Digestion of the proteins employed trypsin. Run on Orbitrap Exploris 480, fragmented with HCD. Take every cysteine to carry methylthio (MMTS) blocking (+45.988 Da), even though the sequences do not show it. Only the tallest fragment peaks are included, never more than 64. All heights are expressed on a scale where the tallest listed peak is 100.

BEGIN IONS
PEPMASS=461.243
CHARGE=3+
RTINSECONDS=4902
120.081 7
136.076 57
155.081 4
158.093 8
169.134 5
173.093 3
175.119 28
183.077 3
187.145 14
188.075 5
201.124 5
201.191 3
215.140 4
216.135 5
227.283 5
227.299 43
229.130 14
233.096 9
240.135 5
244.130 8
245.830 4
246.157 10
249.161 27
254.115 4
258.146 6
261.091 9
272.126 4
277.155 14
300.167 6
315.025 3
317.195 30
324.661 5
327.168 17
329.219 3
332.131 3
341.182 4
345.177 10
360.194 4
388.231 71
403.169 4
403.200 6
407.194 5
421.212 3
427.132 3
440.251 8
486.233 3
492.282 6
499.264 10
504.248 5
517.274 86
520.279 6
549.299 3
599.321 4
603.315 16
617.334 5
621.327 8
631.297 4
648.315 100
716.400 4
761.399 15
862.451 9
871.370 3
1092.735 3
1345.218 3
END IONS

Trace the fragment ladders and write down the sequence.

With m/z 461.243 and charge 3+, the precursor has a neutral mass of 1380.707 Da.

y ions in order from the C-terminus, measured from water plus a proton (19.018):
y1 175.119: +156.101 = R
y2 246.157: +71.038 = A
y3 317.195: +71.038 = A
y4 388.231: +71.036 = A
y5 517.274: +129.043 = E
y6 648.315: +131.041 = M
y7 761.399: +113.084 = L/I
y8 862.451: +101.052 = T
MH+ - last y ion: 519.26 = a gap, left open

b-ion series, N-terminus onward, starting at 1.007 (a proton):
b2 277.155: +276.148 = maybe L/I + Y; order not shown
b4 421.212: +144.057 = maybe G + S; order not shown
b5 520.279: +99.067 = V
b6 621.327: +101.048 = T

Sequence with mass gaps: <276.148><144.057>VTLMEAAAR. L stands for leucine or isoleucine, which have the same mass.

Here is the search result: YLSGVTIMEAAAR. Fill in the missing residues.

YL accounts for the 276.148 gap (calc. 276.147).
SG accounts for the 144.057 gap (calc. 144.053).
Its calculated mass is 1380.707 Da, and the precursor gives 1380.707.

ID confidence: very high
Fragment assignments:
136.076: immonium Y
158.093: y_1-NH3
175.119: y_1
187.145: int(TI-CO)
201.124: int(LS)
215.140: int(TI)
229.130: y_2-NH3
233.096: int(ME-CO)
240.135: int(LSG-H2O)
244.130: int(SGV)
246.157: y_2
249.161: a_2
254.115: int(EAA-H2O)
258.146: int(LSG)
261.091: int(ME)
272.126: int(EAA)
277.155: b_2
300.167: y_3-NH3
317.195: y_3
324.661: y_6(2+)
332.131: int(MEA)
345.177: int(SGVT)
388.231: y_4
403.169: int(MEAA)
403.200: b_4-H2O
421.212: b_4
492.282: a_5
499.264: y_5-H2O
517.274: y_5
520.279: b_5
603.315: b_6-H2O
621.327: b_6
648.315: y_6
716.400: b_7-H2O
761.399: y_7
862.451: y_8